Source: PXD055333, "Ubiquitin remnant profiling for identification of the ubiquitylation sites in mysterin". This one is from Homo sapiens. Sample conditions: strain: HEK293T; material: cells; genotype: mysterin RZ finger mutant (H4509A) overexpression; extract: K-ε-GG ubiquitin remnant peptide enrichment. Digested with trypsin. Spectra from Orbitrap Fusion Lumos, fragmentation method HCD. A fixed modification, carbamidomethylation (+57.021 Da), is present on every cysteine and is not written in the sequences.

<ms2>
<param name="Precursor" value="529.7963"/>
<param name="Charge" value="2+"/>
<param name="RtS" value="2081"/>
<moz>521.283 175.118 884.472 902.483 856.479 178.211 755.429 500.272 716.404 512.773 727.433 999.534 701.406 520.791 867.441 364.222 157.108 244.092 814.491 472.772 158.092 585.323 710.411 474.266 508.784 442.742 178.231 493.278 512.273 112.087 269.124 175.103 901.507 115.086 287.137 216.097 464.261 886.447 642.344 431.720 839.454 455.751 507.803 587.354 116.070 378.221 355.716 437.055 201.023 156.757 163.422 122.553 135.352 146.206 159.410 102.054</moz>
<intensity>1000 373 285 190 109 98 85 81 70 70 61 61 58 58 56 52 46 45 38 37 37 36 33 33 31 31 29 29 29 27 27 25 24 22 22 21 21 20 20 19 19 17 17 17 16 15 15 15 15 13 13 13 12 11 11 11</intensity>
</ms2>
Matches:
1. RWK[GG]GLER (near certain, 99%)
Modified residues: a diglycine remnant of ubiquitin on K3
Molecular formula: C46H75N17O12
Calculated monoisotopic mass: 1057.5781 Da
Backbone bonds with an ion: 6 of 6
Protein: E3 ubiquitin-protein ligase RNF213 (RNF213, Q63HN8)
Residues: 4493-4499
Neutral mass: 1057.578 Da
Residues whose order the peaks leave open: none
Annotation: {"Imm-E": 102.05, "Imm-R-NH3": 112.09, "y1-H2O": 157.11, "y1-NH3": 158.09, "y1": 175.12, "y2-NH3": 287.14, "b5++": 378.22, "b6++": 442.74, "y4": 474.27, "precursor-H2O++": 520.79, "precursor-NH3++": 521.28, "b3": 585.32, "b4": 642.34, "y5": 716.40, "a5": 727.43, "b5": 755.43, "a6": 856.48, "b6-NH3": 867.44, "b6": 884.47, "y6": 902.48}